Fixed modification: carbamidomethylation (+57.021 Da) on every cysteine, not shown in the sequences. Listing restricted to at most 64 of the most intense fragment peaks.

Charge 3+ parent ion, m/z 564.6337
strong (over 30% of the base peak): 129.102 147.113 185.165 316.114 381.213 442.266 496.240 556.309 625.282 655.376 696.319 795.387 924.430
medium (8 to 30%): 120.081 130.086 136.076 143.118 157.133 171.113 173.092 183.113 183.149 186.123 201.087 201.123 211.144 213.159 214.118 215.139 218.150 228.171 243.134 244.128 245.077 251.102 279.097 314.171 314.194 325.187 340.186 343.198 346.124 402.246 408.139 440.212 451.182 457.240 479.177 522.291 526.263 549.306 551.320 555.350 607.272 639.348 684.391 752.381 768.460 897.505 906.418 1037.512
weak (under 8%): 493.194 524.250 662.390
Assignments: 147.113 [y1 +K], 218.150 [y2 +A], 381.213 [y3 +Y], 496.240 [y4 +D], 625.282 [y5 +E], 696.319 [y6 +A], 795.387 [y7 +V], 924.430 [y8 +E], 1037.512 [y9 +L], 214.118 [b2 +NV], 457.240 [b4 +KD], 556.309 [b5 +V], 655.376 [b6 +V], 768.460 [b7 +L], 897.505 [b8 +E], 129.102 [y1-H2O], 130.086 [y1-NH3], 201.123 [y2-NH3], 607.272 [y5-H2O], 906.418 [y8-H2O], 325.187 [b3-NH3], 440.212 [b4-NH3], 186.123 [a2], 143.118 [internal-VA-CO], 171.113 [internal-VA], 173.092 [internal-AE-CO], 185.165 [internal-VL-CO], 201.087 [internal-AE], 213.159 [internal-VL], 215.139 [internal-LE-CO], 228.171 [internal-VK], 243.134 [internal-LE], 244.128 [internal-KD], 245.077 [internal-ED], 251.102 [internal-DY-CO], 279.097 [internal-DY], 314.171 [internal-DVV], 316.114 [internal-AED], 343.198 [internal-VKD], 408.139 [internal-EDY], 442.266 [internal-VKDV], 479.177 [internal-AEDY], 136.076 [Imm-Y]
First choice: NVKDVVLEVAEDYAK - 99%
Modified residues: none; Chemical formula: C75H122N18O26; Monoisotopic mass: 1690.8778 Da; Matched intensity: 81%; Protein: Pyruvate synthase subunit PorA (Pyruvate oxidoreductasealpha chain) (POR) (Pyruvic-ferredoxin oxidoreductase subunit alpha) (COPRO5265_1197, B5Y9Q8); Residues: 230-244

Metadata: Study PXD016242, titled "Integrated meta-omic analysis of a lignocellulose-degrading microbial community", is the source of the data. Experimental condition: organism: SEM1b microbial consortium (Ruminiclostridium thermocellum, Coprothermobacter proteolyticus, Methanothermobacter thermautotrophicus and others); material: cells from culture; medium: spruce cellulose medium; time: 13 h. Protease for the digest: trypsin. Instrument used: Q Exactive. Fragmentation used: HCD.